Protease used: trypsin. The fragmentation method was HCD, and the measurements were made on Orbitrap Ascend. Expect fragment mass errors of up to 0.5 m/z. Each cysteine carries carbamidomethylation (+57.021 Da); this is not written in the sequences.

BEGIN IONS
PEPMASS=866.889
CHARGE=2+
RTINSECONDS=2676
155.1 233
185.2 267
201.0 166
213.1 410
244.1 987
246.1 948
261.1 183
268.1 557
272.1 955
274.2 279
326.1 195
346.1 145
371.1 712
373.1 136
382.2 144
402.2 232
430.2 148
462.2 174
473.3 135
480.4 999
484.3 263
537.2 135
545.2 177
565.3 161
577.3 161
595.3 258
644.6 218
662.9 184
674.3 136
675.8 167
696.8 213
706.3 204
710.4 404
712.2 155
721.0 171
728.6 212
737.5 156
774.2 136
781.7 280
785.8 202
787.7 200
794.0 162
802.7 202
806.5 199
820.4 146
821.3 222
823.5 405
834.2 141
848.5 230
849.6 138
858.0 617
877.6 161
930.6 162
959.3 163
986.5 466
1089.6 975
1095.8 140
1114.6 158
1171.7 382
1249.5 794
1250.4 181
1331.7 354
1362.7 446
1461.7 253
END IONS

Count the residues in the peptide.
The peptide has 14 residues.

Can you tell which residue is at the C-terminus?
K, that is, lysine.

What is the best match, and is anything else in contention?
CIQCGQYLDDPDLK(+8.01)
Reliability: 0.99

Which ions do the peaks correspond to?
  155.1 y1+
  268.1 y2+
  480.4 y4+
  595.3 y5+
  710.4 y6+
  823.5 y7+
  986.5 y8+
  1114.6 y9+
  1171.7 y10+
  1331.7 y11+
  274.2 b2+
  402.2 b3+
  806.5 y7-NH3+
  545.2 b4-NH3+
  246.1 a2+
  577.3 y5-H2O+ or y10-H2O++
  858.0 precursor-H2O++